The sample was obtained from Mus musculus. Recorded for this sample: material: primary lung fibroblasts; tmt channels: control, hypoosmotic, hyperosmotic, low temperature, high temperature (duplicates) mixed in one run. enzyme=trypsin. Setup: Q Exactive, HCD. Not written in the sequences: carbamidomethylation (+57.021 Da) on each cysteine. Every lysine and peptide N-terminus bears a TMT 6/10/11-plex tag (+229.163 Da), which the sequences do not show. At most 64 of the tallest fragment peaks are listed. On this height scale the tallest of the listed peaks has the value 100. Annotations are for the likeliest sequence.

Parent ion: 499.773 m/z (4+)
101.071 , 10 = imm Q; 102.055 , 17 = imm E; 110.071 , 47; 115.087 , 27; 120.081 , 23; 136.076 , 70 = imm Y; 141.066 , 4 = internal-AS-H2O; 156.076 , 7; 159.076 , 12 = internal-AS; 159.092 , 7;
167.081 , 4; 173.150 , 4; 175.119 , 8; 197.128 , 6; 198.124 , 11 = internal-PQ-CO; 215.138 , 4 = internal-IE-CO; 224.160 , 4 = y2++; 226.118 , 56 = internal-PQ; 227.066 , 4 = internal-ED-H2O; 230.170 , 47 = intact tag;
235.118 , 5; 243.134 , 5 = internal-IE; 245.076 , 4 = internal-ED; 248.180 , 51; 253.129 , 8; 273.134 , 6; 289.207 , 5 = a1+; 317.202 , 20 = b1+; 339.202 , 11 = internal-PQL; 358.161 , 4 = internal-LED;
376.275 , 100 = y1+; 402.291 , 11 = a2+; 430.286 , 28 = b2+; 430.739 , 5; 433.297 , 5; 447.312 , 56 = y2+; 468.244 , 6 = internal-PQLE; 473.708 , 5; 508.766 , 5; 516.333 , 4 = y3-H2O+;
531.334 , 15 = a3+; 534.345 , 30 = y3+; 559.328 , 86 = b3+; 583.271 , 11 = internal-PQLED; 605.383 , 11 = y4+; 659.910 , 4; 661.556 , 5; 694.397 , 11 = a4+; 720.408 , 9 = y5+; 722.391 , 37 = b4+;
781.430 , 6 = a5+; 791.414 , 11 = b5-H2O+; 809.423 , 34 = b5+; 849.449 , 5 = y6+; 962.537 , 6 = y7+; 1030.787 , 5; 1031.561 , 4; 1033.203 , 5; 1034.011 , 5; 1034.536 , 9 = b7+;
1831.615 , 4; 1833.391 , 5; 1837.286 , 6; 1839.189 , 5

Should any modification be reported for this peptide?
None to report.

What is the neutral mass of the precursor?
In daltons, 1995.063, from (m/z − 1.00728) × 4.

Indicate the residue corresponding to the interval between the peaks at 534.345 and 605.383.
The spacing of 71.038 matches alanine (A), whose residue mass is 71.037.

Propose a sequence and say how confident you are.
* SIEYSPQLEDASAK (99%)

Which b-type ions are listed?
b1, b2, b3, b4, b5 and b7.

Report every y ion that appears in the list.
y1, y2, y3, y4, y5, y6 and y7.

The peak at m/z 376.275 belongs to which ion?
The ion y1+ gives the peak at m/z 376.275; it corresponds to the last residue (K), charge 1+.